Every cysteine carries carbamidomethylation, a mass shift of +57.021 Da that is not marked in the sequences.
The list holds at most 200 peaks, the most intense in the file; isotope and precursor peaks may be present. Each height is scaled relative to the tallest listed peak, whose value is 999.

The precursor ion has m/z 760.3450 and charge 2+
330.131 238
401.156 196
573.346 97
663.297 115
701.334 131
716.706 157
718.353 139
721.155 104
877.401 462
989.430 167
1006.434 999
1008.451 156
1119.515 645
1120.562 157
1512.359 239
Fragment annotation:
b3 330.131
y5 663.297
y7 877.401
y8 1006.434
y9 1119.515
Ranking:
1. AEEAIEDVEETER: 90%
Modifications: none; Molecular formula: C61H98N16O29; Calculated mass: 1518.6686 Da; Precursor error: +4.5 ppm; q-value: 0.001; Cleavage: one end was not made by the enzyme

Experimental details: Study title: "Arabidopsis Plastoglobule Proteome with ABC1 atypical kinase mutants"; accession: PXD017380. The biological material was derived from Arabidopsis thaliana. Experimental condition: strain: Col-0; time: 2.5 weeks growth; medium: soil, 16 hour photoperiod. enzyme=trypsin. What were the spectra measured on? Q Exactive.